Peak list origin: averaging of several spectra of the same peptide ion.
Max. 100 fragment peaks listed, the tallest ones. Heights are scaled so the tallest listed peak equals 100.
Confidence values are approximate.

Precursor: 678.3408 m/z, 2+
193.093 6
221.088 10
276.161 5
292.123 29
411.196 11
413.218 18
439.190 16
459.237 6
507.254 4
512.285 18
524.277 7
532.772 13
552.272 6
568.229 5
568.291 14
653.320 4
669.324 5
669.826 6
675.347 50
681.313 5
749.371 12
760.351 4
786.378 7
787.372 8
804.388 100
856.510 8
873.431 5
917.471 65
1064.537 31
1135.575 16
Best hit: GYAFIEYVHTR (0.99)
Elemental formula: C64H90N16O17; Theoretical neutral mass: 1354.6670 Da; Share of listed intensity explained: 91%; Bond coverage: 8 of 10
Interpreted peaks: {"y2+": 276.16, "y3+": 413.22, "y4+": 512.29, "y5+": 675.35, "y6+": 804.39, "y7+": 917.47, "y7++": 459.24, "y8+": 1064.54, "y8++": 532.77, "y9+": 1135.58, "y9++": 568.29, "b2+": 221.09, "b3+": 292.12, "b4+": 439.19, "b5+": 552.27, "b6+": 681.31, "y6-H2O+": 786.38, "a2+": 193.09, "a4+": 411.20, "a5+": 524.28, "a6+": 653.32, "p-H2O++": 669.32, "p-H2O++ 13C": 669.83}

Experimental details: The sample under study is from Zea mays. Fragmentation type: CID.